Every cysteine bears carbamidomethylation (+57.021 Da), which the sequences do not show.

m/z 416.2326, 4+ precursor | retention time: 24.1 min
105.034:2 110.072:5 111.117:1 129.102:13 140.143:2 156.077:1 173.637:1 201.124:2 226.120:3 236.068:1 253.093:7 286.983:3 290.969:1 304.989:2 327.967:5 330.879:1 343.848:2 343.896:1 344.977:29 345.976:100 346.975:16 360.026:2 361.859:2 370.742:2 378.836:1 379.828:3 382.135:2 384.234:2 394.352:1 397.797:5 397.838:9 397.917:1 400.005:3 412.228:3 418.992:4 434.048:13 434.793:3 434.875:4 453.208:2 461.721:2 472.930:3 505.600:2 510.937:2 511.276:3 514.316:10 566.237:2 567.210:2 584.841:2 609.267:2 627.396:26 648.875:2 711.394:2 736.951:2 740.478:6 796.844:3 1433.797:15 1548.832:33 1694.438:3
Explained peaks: 110.07 [imm H], 129.10 [y1-H2O], 201.12 [a2], 370.74 [y6^2+], 382.14 [DHE internal], 384.23 [LNR internal], 434.79 [y7^2+], 453.21 [b8-NH3^2+], 461.72 [b8^2+], 514.32 [y4], 609.27 [b5], 627.40 [y5], 648.88 [y11^2+], 740.48 [y6], 1433.80 [y12], 1548.83 [y13]
Peptide matches:
1) LDHENANKILNRPK (confident)
Modified residues: none
Theoretical neutral mass: 1660.9009 Da
Share of listed intensity explained: 33%
Source protein: Coagulation factor IX (F9, P00740)
Precursor neutral mass: 1660.901 Da
Order taken from the database: E4-N5, A6-N7, N11-K14

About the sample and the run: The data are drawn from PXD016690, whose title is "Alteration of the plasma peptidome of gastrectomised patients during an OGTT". The sample derives from Homo sapiens. Sample conditions: material: blood plasma; extract: acetonitrile precipitation and HLB solid-phase extraction (peptides). Proteolytic digestion was not part of the sample preparation. Instrument for these spectra: Q Exactive.